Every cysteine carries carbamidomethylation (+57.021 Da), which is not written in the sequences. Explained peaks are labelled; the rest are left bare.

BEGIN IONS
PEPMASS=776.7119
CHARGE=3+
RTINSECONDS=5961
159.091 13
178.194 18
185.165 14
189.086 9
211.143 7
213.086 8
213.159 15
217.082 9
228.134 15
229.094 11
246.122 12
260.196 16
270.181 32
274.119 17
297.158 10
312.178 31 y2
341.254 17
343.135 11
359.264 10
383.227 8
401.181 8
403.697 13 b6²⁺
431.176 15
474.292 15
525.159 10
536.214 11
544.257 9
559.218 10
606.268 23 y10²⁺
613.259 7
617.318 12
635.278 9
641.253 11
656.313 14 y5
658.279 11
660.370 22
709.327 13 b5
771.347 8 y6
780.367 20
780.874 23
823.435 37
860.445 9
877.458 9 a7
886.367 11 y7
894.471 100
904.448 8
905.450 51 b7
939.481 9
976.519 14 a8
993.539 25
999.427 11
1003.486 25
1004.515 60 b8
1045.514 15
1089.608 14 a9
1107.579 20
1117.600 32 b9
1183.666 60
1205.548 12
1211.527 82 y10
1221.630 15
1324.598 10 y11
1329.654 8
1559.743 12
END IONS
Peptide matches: {"FRFEEPVVLPDLDDQTDHR": "99%"}
Mods: none
Share of listed intensity explained: 32%
Cleavages seen: 9 of 18
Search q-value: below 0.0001
Protein match: Neurogenic locus notch homolog protein 1 (NOTCH1, P46531)
Residues: 1823-1841
Organism: Homo sapiens

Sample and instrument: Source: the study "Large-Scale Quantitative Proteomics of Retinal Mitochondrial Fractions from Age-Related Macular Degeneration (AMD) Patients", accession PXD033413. This sample is of Homo sapiens origin. The sample: material: retinal pigment epithelium, organelle-enriched fraction; clinical group: early AMD (Minnesota Grading System stage 2). Peptides were generated by digestion with trypsin. MS/MS acquired on Orbitrap Fusion Lumos.